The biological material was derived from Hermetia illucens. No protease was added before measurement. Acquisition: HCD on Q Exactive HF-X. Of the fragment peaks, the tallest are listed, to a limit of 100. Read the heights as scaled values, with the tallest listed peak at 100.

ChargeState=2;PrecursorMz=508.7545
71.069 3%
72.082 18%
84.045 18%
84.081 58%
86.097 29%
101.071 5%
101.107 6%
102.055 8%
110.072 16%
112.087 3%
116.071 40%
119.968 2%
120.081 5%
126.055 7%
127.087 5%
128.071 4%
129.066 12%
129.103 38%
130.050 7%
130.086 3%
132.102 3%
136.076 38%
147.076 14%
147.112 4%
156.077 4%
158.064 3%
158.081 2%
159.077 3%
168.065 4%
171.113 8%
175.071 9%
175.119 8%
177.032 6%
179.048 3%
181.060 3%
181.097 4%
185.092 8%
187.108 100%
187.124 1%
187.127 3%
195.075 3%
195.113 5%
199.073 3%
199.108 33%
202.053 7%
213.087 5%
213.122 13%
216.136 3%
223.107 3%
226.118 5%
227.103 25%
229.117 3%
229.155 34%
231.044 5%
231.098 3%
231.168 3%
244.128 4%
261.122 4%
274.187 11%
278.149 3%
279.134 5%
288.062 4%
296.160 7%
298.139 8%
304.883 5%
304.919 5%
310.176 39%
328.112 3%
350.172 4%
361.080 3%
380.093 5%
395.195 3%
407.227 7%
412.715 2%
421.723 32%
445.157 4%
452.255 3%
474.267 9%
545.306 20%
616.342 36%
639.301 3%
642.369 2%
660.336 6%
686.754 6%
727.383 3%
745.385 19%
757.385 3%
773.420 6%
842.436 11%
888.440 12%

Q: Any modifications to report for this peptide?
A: No, there is none to report.

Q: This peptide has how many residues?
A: 10 residues long.

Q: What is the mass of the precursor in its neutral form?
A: It comes to 1015.494 Da, via (m/z − 1.00728) × 2.

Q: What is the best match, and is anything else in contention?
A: SSPEAAAEVR 99%

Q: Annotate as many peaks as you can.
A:
  616.342 y6
  421.723 y8++
  545.306 y5
  745.385 y7
  72.082 Imm-V
  84.045 Imm-E-H2O
  147.076 a2
  842.436 y8
  274.187 y2
  175.071 b2
  474.267 y4
  102.055 Imm-E
  175.119 y1
  298.139 internal PEA
  244.128 a3
  112.087 Imm-R-NH3
  412.715 y8-H2O++